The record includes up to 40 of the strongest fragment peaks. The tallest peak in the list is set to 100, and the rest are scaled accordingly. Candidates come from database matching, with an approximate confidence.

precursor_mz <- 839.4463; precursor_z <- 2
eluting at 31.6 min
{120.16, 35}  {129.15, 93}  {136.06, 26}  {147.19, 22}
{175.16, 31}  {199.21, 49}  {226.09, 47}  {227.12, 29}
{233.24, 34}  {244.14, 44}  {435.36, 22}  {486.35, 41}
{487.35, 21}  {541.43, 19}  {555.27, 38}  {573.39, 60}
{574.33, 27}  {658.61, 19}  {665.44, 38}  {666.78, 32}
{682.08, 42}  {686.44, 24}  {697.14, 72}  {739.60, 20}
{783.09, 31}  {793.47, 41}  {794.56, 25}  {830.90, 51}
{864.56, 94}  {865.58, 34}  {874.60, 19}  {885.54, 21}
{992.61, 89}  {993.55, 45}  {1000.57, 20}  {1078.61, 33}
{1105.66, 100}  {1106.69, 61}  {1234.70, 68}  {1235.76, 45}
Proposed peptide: LSDKELQAQTELFR, very high
Molecular formula: C73H120N20O25
Precursor mass error: +2.8 ppm
Backbone bonds with an ion: 11 of 13
Observed mass: 1676.878 Da
Order taken from the database: T10-E11, L12-F13
Assigned peaks: Imm-F at 120.16; y1 at 175.16; y3 at 435.36; b5-H2O at 555.27; b5 at 573.39; b5 M+1 at 574.33; y5 at 665.44; y11^2 at 682.08; b6 at 686.44; y12^2 at 739.60; y13^2 at 783.09; y6 at 793.47; y6 M+1 at 794.56; y7 at 864.56; y7 M+1 at 865.58; b8 at 885.54; y8 at 992.61; y8 M+1 at 993.55; y9 at 1105.66; y9 M+1 at 1106.69; y10 at 1234.70; y10 M+1 at 1235.76

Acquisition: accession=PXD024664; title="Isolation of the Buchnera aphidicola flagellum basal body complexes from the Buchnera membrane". Sample from Buchnera aphidicola str. APS (Acyrthosiphon pisum). Buchnera cells isolated from pea aphids, lysed (lysozyme, EDTA, Triton, DNase), pH 10, 5000g spins, 30,000g pellet in TET buffer; SDS-PAGE bands excised; C18 nanoLC-MS/MS on Orbitrap Fusion, HCD; SEQUEST/Proteome Discoverer. Sample conditions: strain: APS (symbiont of Acyrthosiphon pisum); material: Buchnera cells isolated from pea aphids; host: Acyrthosiphon pisum line LSR1, 4th instar. The proteins underwent trypsin digestion. Spectra were acquired on Orbitrap Fusion. Low-resolution MS/MS; allow 0.5 m/z on fragment masses.